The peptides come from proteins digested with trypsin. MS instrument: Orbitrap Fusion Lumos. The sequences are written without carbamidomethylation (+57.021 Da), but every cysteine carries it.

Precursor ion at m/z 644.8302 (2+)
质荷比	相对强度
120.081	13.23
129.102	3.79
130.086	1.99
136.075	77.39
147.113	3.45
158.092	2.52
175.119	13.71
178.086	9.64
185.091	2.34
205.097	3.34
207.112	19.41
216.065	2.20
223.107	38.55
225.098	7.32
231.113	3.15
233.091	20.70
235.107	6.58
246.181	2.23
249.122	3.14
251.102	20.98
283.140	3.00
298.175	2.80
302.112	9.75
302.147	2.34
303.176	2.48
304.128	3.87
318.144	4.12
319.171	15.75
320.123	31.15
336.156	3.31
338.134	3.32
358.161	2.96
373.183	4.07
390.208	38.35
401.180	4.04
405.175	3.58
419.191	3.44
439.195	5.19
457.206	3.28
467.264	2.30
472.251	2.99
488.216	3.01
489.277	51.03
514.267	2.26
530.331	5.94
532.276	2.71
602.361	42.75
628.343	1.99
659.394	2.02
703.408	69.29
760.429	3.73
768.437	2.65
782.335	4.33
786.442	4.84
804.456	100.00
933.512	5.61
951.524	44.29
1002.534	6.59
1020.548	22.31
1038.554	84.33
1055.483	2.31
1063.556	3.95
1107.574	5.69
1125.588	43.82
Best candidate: YSSFTTLVAGSR [99%]
Chemical formula: C57H89N15O19 | Monoisotopic mass: 1287.6459 Da | Bond coverage: 10 of 11 | Residues the ladder does not order: G10-S11
Marked peaks: 804.456 y8, 1038.554 y10, 136.075 imm. Y, 703.408 y7, 489.277 y5, 951.524 y9, 1125.588 y11, 602.361 y6, 223.107 a2, 390.208 y4, 320.123 b3-H2O, 1020.548 y10-H2O, 251.102 b2, 233.091 b2-H2O, 207.112 internal-SF-CO, 319.171 y3, 175.119 y1, 120.081 imm. F, 235.107 internal-SF, 1107.574 y11-H2O, 933.512 y9-H2O, 786.442 y8-H2O, 318.144 internal-SFT-H2O, 373.183 y4-NH3, 338.134 b3, 336.156 internal-SFT, 231.113 internal-FT-H2O, 249.122 internal-FT, 472.251 y5-NH3, 158.092 y1-NH3, 302.147 y3-NH3, 467.264 y9-H2O++